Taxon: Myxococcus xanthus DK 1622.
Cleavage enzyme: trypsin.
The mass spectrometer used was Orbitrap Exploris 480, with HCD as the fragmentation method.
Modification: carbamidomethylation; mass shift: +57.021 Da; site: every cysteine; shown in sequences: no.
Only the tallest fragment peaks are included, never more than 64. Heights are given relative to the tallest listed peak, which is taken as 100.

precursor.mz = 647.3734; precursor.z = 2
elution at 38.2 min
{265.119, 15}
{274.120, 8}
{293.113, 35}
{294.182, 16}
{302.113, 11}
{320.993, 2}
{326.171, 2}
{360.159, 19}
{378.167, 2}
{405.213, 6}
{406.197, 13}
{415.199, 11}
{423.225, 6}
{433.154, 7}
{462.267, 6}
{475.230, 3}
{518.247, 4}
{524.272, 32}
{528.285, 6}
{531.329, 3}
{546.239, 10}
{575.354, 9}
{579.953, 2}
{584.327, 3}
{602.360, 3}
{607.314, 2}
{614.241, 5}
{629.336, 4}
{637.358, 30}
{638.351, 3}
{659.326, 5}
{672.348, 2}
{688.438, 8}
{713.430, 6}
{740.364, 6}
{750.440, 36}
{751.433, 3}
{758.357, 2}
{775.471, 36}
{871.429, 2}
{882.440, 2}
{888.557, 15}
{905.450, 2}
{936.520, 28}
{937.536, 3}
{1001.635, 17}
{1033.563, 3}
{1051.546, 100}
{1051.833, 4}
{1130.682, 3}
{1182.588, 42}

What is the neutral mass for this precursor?
1292.732 Da, found by subtracting 1.00728 from the m/z and multiplying the difference by 2.

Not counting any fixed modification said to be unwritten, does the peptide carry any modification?
No.

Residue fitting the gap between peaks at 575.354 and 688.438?
A gap of 113.084 fits leucine or isoleucine (L/I), residue mass 113.084.

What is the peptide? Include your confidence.
YELLSLLSTVR, 0.99

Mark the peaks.
y(4) = 462.267, y(5) = 575.354, y(6) = 688.438, y(7) = 775.471, y(8) = 888.557, y(9) = 1001.635, y(10) = 1130.682, b(2) = 293.113, b(3) = 406.197, a(2) = 265.119
Looks chimeric with: IMDWLITEFK [z=2] - y(2) = 294.182, b(3) = 360.159, y(3) = 423.225, y(4) = 524.272, b(4) = 546.239, y(5) = 637.358, b(5) = 659.326, y(6) = 750.440, y(7) = 936.520, y(8) = 1051.546, y(9) = 1182.588